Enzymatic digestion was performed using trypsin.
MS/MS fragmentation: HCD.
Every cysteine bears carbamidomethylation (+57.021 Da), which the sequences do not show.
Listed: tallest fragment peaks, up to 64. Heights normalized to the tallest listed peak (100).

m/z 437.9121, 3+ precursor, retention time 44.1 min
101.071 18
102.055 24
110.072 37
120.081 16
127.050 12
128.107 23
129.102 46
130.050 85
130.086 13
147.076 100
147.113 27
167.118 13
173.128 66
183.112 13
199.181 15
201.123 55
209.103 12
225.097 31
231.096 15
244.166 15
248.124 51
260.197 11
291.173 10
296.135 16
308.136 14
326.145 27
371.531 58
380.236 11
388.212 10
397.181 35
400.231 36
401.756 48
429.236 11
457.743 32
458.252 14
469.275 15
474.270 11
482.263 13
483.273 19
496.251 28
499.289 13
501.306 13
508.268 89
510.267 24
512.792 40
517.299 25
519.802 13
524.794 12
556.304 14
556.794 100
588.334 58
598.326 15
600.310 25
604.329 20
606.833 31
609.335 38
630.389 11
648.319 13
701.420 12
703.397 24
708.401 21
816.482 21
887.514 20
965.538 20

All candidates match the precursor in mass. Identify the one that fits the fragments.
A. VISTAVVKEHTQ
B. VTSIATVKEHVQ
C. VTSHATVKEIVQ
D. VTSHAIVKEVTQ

It is D, VTSHAIVKEVTQ. Matched fragment ions of the b and y series: 3 for A, 5 for B, 8 for C and 15 for D.

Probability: 99%
Fragment assignments: y1 at 147.076, y2 at 248.124, y5 at 604.329, y6 at 703.397, y7 at 816.482, y8 at 887.514, y9 2+ at 512.792, y10 2+ at 556.304, y11 2+ at 606.833, b2 at 201.123, b5 at 496.251, b6 at 609.335, b7 at 708.401, b9 at 965.538, b9 2+ at 483.273, y1-NH3 at 130.050, y2-NH3 at 231.096, y7-NH3 2+ at 400.231, b2-H2O at 183.112, b9-H2O 2+ at 474.270, a2 at 173.128, HA internal at 209.103, SH internal at 225.097, SHA internal at 296.135, TSH-H2O internal at 308.136, TSH internal at 326.145, TSHA internal at 397.181, imm. Q at 101.071, imm. E at 102.055, imm. H at 110.072